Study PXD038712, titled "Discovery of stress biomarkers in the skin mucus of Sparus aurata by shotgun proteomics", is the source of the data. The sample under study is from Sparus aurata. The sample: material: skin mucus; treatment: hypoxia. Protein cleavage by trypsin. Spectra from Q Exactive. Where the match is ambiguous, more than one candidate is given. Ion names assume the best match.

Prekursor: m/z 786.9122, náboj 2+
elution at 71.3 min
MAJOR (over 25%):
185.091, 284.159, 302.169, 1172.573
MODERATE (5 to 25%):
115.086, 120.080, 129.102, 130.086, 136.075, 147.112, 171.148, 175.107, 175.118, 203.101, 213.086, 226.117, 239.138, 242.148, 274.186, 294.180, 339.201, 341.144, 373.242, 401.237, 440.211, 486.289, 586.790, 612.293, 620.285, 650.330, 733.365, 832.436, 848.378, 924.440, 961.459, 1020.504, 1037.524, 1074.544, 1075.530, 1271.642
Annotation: 147.11 = y1 +K; 620.29 = y6; 733.37 = y7 +L; 832.44 = y8 +V; 1075.53 = y10 +DQ; 1172.57 = y11 +P; 586.79 = y11 2+; 1271.64 = y12 +V; 203.10 = b2 +TT; 302.17 = b3 +V; 401.24 = b4 +V; 129.10 = y1-H2O; 130.09 = y1-NH3; 185.09 = b2-H2O; 284.16 = b3-H2O; 175.11 = a2; 373.24 = a4; 213.09 = internal PD; 341.14 = internal PDQ; 440.21 = internal VPDQ
Top hit: TTVVPDQVLGTDAEK
Chance of being right: 99%
Modified residues: none | Formula: C67H113N17O26 | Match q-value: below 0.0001 | Neutral mass: 1571.810 Da | Order not shown by the fragments: D6-Q7, G10-E14
Likely co-fragmented peptide: ASDPQILDSC[+57.0215]PEIK (2+, m/z 786.88): 486.29 = y4; 612.29 = b6; 848.38 = y7; 961.46 = y8; 1074.54 = y9